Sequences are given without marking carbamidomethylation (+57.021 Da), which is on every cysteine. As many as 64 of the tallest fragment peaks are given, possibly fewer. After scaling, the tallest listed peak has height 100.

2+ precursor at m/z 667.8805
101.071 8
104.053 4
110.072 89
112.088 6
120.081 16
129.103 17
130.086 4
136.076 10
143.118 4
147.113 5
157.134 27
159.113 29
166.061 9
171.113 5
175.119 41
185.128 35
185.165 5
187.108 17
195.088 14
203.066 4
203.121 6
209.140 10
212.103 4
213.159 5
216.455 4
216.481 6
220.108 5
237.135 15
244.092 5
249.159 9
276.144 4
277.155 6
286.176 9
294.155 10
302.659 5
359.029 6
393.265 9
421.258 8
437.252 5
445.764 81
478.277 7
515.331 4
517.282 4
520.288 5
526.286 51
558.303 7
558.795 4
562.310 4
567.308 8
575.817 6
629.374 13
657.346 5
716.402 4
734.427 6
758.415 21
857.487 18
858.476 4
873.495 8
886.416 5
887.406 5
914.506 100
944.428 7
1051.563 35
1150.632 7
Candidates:
* AIVHGVENGALVR: 99%
Modifications: none; Formula: C58H99N19O17; Calculated monoisotopic mass: 1333.7466 Da; Mass error: -0.1 ppm; Cleavages seen: 8 of 12; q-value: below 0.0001; Precursor neutral mass: 1333.746 Da; Stretches of unproven order: A1-I2, G9-V12
Annotation: 110.072 imm(H), 112.088 imm(R-NH3), 157.134 a2, 175.119 y1, 185.128 b2, 185.165 internal IV-CO, 195.088 internal HG, 209.140 internal VH-CO, 213.159 internal IV, 237.135 internal VH, 244.092 internal EN, 294.155 internal VHG, 421.258 b4, 478.277 b5, 515.331 y5, 517.282 y10-H2O 2+, 526.286 y10 2+, 567.308 y11-NH3 2+, 575.817 y11 2+, 629.374 y6, 758.415 y7, 857.487 y8, 914.506 y9, 1051.563 y10, 1150.632 y11

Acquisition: The sample under study is from Echinococcus multilocularis. The sample: material: metacestode vesicle tissue; method: nanoLC C18, Q Exactive, data-dependent label-free. Proteins were digested with trypsin. Ion dissociation was performed by HCD.